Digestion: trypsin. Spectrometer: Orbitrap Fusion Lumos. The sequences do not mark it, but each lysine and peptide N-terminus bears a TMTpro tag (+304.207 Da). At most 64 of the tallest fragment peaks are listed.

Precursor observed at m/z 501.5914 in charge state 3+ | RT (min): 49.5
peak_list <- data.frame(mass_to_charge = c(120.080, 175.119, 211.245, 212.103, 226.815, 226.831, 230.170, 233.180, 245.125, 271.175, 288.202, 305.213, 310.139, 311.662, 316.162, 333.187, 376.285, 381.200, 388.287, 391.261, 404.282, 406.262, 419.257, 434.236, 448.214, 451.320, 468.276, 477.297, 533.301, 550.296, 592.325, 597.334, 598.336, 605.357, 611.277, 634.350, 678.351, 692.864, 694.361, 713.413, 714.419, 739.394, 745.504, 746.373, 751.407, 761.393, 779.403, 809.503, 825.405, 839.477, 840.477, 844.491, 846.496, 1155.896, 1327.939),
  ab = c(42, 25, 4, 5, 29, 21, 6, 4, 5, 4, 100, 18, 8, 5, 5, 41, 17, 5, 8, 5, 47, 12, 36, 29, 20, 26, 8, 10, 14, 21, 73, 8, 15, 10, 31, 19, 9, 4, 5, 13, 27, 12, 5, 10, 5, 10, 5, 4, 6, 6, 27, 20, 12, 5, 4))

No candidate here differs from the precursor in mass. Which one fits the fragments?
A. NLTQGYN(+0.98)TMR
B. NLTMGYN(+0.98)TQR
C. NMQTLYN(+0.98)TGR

The answer is C.

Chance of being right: 0.99
Assigned peaks:
- 175.119: y1+
- 305.213: cleaved tag
- 316.162: y3-NH3+
- 333.187: y3+
- 391.261: a1+
- 419.257: b1+
- 448.214: y4+
- 550.296: b2+
- 611.277: y5+
- 678.351: b3+
- 751.407: a4+
- 761.393: b4-H2O+
- 779.403: b4+
- 825.405: y7+